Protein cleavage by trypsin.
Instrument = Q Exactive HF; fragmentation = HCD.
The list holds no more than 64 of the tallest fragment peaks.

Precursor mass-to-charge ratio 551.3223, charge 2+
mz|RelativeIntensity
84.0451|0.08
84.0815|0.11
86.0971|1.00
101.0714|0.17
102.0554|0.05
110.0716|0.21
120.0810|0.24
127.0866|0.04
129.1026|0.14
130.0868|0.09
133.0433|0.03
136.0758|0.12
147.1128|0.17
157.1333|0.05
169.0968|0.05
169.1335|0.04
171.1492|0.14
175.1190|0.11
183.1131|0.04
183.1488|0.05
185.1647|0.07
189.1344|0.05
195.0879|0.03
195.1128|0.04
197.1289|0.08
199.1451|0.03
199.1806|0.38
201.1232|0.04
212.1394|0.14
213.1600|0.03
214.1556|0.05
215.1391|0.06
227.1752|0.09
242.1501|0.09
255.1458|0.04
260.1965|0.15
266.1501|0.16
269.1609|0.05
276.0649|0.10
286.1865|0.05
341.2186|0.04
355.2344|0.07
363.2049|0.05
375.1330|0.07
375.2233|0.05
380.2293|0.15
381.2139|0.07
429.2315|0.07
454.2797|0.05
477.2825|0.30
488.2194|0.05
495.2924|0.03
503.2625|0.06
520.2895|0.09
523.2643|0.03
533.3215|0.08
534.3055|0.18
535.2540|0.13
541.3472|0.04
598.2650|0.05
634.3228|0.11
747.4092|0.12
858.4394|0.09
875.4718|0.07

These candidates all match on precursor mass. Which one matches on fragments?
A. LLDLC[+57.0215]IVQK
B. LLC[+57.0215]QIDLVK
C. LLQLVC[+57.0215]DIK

The answer is C.

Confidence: confident, 99%
What each peak is: 84.0451 [imm Q-NH3], 84.0815 [imm K-NH3], 86.0971 [imm L/I], 101.0714 [imm Q], 129.1026 [y1-H2O], 130.0868 [y1-NH3], 133.0433 [imm C(cam)], 147.1128 [y1], 199.1806 [a2], 227.1752 [b2], 260.1965 [y2], 341.2186 [internal QLV], 355.2344 [b3], 375.1330 [internal VC[+57.0215]D], 375.2233 [y3], 429.2315 [y7-H2O++], 488.2194 [internal LVC[+57.0215]D], 535.2540 [y4], 634.3228 [y5], 747.4092 [y6], 858.4394 [y7-NH3], 875.4718 [y7]